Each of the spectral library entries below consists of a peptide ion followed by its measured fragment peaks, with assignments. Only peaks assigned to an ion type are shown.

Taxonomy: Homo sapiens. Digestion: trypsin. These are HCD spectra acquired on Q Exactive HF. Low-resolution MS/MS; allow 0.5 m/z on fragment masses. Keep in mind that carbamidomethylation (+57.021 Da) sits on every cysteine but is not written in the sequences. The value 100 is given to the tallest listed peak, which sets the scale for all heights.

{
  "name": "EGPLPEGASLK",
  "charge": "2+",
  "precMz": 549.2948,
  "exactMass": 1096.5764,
  "m_z": [129.12, 147.17, 187.16, 266.13, 284.16, 347.28, 351.21, 475.25, 604.37, 701.36, 702.41, 814.52],
  "y": [14, 15, 11, 37, 16, 11, 27, 20, 11, 100, 12, 9],
  "assignment": ["y1-18", "y1", "b2", "b3-18", "b3", "y3", "y7^2", "y5", "y6", "y7", "y7 M+1", "y8"]
}
Estimated confidence: confident, 99%